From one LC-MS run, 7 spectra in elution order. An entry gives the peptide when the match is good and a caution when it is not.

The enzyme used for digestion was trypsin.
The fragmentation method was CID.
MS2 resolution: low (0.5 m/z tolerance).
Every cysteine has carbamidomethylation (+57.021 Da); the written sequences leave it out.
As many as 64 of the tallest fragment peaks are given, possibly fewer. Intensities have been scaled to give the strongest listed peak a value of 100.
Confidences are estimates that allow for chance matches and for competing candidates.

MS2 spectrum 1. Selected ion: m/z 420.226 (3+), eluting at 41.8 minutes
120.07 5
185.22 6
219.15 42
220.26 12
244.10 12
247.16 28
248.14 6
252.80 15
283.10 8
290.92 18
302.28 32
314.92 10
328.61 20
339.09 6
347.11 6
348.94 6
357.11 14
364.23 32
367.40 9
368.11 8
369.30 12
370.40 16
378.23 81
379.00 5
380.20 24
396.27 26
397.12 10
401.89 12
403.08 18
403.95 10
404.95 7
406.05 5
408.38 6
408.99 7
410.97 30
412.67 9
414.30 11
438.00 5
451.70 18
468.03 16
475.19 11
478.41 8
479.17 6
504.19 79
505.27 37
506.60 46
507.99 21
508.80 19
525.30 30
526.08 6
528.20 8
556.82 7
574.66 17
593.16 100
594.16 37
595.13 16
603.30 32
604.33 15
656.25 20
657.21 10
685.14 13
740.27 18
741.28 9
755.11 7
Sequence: SHSGVGMVFLPK
Reliability: very strong, 99%
Ions assigned:
immonium F: 120.07
b4++: 185.22
y2: 244.10
y4++: 252.80
y5++: 302.28
b7++: 328.61
y3-H2O: 339.09
y3: 357.11
b8-H2O++ or b4: 369.30
b8++: 378.23
y7++: 396.27
parent-H2O+++: 414.30
b9++: 451.70
b5: 468.03
y4: 504.19
b6: 525.30
b11++: 556.82
y5: 603.30
y5 isotope: 604.33
b7: 656.25
b7 isotope: 657.21
b8: 755.11

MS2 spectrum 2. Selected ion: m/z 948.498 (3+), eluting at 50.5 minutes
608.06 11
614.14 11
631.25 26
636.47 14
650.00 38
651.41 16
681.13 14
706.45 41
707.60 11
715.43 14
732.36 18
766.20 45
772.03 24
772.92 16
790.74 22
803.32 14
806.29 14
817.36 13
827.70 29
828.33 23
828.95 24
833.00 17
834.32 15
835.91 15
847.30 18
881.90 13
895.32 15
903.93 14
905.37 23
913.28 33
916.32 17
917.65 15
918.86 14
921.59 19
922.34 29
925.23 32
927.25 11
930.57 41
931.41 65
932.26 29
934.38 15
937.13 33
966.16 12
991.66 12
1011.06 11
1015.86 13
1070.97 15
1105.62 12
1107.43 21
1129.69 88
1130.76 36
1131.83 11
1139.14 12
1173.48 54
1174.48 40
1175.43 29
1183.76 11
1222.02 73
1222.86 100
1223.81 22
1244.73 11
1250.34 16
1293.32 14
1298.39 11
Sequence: SLNDHHVLLEGTLLKPNMVTPGSENK
Reliability: strong, 90%
Ions assigned:
y6: 631.25
b13-H2O++: 706.45
y7: 732.36
b14++: 772.03
b7: 803.32
b15++: 835.91
b8: 916.32
b20++: 1107.43
y21++: 1139.14
y11: 1173.48
y11 isotope: 1174.48

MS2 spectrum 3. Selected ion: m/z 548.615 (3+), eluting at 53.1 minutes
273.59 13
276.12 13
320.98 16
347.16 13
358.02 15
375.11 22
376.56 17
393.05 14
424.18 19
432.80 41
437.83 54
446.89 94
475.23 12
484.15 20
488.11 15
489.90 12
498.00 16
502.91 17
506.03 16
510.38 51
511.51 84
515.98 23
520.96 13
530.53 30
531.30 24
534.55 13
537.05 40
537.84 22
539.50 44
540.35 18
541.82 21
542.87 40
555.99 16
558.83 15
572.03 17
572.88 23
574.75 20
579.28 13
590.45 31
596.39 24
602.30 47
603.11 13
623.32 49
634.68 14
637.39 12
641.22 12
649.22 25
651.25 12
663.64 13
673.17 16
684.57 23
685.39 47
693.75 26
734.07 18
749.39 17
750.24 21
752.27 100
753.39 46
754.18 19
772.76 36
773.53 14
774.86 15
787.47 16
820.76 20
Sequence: FKFPEGSVELYAEK
Reliability: very strong, 99%
Ions assigned:
y2 or b2: 276.12
y3: 347.16
b8++: 446.89
y4: 510.38
b9++: 511.51
parent-H2O+++: 542.87
y5: 623.32
b5 or b11++: 649.22
y6: 752.27
y6 isotope: 753.39

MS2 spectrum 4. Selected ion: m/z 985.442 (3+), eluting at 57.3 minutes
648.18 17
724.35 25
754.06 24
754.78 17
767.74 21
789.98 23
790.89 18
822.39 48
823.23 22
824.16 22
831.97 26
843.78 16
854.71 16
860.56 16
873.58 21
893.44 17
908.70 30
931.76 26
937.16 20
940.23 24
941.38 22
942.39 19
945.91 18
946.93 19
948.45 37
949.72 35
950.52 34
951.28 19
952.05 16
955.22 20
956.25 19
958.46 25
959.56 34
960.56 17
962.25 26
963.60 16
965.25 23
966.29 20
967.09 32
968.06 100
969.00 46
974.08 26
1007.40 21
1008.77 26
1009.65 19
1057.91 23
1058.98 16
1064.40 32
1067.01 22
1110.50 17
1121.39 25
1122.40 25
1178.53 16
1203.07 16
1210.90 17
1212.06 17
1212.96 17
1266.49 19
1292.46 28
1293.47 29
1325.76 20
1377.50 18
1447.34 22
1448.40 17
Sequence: APDTFWQHDMFASQGGGGGGGASSIETGTK
Reliability: very strong, 99%
Ions assigned:
y6: 648.18
b12++: 724.35
y18++: 754.78
b13++: 767.74
y19++: 789.98
y8: 822.39
y8 isotope: 823.23
b14++: 831.97
b15++: 860.56
y9: 893.44
b18++: 945.91
b19-H2O++ or b8-H2O: 965.25
y11: 1007.40
y12: 1064.40
b22++: 1067.01
y13: 1121.39
y14: 1178.53
b25++: 1210.90
y25++: 1212.06
y16: 1292.46
y16 isotope: 1293.47
b27++: 1325.76

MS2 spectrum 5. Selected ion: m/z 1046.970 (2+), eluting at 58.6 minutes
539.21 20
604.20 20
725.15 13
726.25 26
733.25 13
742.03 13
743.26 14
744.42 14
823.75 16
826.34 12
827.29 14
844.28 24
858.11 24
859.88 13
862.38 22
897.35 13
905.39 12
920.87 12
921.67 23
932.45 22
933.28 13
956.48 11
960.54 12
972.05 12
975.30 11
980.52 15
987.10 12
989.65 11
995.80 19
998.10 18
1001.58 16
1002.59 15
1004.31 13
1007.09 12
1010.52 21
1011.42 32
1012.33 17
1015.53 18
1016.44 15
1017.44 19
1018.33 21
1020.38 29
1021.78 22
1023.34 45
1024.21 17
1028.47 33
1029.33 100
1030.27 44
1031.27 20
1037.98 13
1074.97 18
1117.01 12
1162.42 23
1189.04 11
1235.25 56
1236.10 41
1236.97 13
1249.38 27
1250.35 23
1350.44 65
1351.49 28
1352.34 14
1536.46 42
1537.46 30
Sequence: DNLTLWTSDNAEEGGDDIK
Reliability: moderate, 75%
Alternatives: DNLTLWTSDNAEDGGDEIK (very weak, 10%); DNLTLWTSDNAEDAGDDIK (very weak, 10%)
Another sequence also explains some of the peaks.
Ions assigned for the first candidate:
b5-H2O: 539.21
y6: 604.20
b6-H2O: 725.15
b6-NH3: 726.25
y7: 733.25
b6: 743.26
b7-H2O: 826.34
b7-NH3: 827.29
b7: 844.28
y8: 862.38
y17++: 932.45
y9: 933.28
a9: 1018.33
b9-NH3 or y10-H2O: 1029.33
parent-H2O++: 1037.98
y11: 1162.42
y12: 1249.38
y12 isotope: 1250.35
y13: 1350.44
y13 isotope: 1351.49
y14: 1536.46
y14 isotope: 1537.46

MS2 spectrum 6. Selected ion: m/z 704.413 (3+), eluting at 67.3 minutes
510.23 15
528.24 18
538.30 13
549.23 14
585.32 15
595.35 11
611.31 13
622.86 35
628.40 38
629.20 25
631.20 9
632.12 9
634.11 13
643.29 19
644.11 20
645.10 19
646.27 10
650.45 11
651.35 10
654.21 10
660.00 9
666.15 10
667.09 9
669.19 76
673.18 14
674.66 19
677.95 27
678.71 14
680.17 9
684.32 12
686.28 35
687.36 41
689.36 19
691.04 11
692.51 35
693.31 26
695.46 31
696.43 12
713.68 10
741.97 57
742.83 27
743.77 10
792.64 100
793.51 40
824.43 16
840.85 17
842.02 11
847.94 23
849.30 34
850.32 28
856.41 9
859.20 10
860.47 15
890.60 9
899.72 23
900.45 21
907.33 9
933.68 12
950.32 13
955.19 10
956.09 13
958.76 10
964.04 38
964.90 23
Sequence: ALETLTGAVFQRPPLISAVK
Reliability: very strong, 99%
Ions assigned:
b5: 528.24
y11++: 628.40
y12++: 677.95
b7: 686.28
y13++: 713.68
y15++: 792.64
y8: 824.43
y16++: 849.30
b9: 856.41
y17++: 899.72
b18++: 933.68
y18++: 964.04

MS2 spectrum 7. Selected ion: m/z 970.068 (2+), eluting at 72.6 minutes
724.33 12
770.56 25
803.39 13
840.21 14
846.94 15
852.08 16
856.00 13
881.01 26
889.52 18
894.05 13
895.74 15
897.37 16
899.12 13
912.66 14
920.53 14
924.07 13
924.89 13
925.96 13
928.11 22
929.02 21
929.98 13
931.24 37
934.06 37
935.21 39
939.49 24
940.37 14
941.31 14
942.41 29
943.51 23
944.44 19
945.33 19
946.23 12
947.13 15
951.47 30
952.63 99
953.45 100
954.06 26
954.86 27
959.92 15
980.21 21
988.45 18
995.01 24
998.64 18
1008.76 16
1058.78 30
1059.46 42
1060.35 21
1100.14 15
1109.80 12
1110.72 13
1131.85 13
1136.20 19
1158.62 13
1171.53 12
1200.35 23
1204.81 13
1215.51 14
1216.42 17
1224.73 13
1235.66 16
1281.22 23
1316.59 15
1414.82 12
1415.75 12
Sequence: KVAILGAAGGIGQPLAMLMK
Reliability: strong, 90%
Ions assigned:
b8: 724.33
y7: 803.39
y8: 931.24
b11: 951.47
y9: 988.45
y11: 1158.62
y12: 1215.51
b14-NH3: 1216.42